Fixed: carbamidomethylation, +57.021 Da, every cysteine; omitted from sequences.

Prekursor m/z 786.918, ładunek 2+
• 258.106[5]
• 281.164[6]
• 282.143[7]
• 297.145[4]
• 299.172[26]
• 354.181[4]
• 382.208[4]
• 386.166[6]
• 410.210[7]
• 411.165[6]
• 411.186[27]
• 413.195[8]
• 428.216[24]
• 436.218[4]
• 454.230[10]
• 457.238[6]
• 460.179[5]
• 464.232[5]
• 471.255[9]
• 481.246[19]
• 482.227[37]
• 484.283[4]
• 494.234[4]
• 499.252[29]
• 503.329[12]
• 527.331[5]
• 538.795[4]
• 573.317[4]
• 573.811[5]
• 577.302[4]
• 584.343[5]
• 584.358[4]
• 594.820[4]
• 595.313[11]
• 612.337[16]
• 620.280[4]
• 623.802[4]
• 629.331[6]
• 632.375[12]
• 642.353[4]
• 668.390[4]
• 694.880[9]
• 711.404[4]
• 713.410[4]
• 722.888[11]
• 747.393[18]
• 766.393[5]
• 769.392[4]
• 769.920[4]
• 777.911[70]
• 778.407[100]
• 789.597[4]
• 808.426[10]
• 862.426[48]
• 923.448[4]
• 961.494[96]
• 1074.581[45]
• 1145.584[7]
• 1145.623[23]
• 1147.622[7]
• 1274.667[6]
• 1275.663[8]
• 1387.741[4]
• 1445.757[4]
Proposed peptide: QGLEAIVDDEVTKR (prob. 99%)
Modifications: none
Chemical formula: C66H113N19O25
Bond coverage: 10 of 13
Measured neutral mass: 1571.821 Da
Residues the ladder does not order: V11-R14
Explained peaks: 778.407: precursor-NH3++, 961.494: y8, 777.911: precursor-H2O++, 862.426: y7, 1074.581: y9, 482.227: b5-NH3, 499.252: b5, 411.186: b4-NH3, 299.172: b3, 428.216: b4, 1145.623: y10, 481.246: y8++, 747.393: y6, 612.337: b6, 503.329: y4, 632.375: y5, 722.888: y13++, 595.313: b6-NH3, 808.426: b8-H2O, 471.255: a5, 1275.663: y11 13C, 410.210: b4-H2O, 282.143: b3-NH3, 281.164: b3-H2O, 629.331: y11-NH3++, 1274.667: y11, 584.343: a6, 573.317: y10++, 711.404: b7, 923.448: b9-H2O, 1387.741: y12

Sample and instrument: Sample organism: Adineta vaga. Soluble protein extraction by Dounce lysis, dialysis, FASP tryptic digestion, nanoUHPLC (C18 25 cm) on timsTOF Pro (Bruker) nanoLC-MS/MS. Recorded for this sample: material: whole animal soluble protein extract. The proteins underwent trypsin digestion. Measured on timsTOF Pro.